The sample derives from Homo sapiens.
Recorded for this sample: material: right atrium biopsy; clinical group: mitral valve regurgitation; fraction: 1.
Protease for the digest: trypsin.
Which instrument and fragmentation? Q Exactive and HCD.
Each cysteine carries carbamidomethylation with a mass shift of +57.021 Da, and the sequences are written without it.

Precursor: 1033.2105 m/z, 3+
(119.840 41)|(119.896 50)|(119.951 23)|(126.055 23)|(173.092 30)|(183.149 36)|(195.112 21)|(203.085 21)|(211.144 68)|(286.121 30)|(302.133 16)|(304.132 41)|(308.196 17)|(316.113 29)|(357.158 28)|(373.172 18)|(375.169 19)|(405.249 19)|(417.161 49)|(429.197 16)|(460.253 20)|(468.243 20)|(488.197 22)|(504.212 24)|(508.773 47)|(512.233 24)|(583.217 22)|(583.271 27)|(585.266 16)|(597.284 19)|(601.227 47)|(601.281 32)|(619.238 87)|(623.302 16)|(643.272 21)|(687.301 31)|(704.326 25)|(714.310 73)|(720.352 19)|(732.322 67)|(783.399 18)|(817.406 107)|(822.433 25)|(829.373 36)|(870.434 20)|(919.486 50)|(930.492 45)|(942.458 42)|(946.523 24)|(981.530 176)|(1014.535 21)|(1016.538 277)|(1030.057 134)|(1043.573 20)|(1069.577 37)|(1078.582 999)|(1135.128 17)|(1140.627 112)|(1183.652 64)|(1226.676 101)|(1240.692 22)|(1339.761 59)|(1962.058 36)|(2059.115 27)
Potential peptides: {"MATAEDLPLPPPPALEDLPLPPPKESFSK": "99%"}
Mass error: +0.1 ppm
Bond coverage: 17 of 28
Fragment matches: 173.092 int. AT | 183.149 int. LP-CO | 195.112 int. PP | 203.085 b2 | 211.144 int. LP | 286.121 b3-H2O | 302.133 int. TAE | 304.132 b3 | 308.196 int. PLP | 316.113 int. AED | 357.158 b4-H2O | 373.172 int. ATAE | 375.169 b4 | 405.249 int. PLPP | 417.161 int. TAED | 429.197 int. AEDL | 460.253 int. PPPPA | 468.243 y4 | 504.212 b5 | 508.773 y9²⁺ | 597.284 y5 | 601.227 b6-H2O | 619.238 b6 | 623.302 int. PPALED | 704.326 a7 | 714.310 b7-H2O | 732.322 b7 | 822.433 y7 | 829.373 b8 | 919.486 y8 | 942.458 b9 | 981.530 y18²⁺ | 1016.538 y9 | 1030.057 y19²⁺ | 1069.577 y20-H2O²⁺ | 1078.582 y20²⁺ | 1135.128 y21²⁺ | 1183.652 y22²⁺ | 1226.676 y11 | 1339.761 y12 | 1962.058 y18 | 2059.115 y19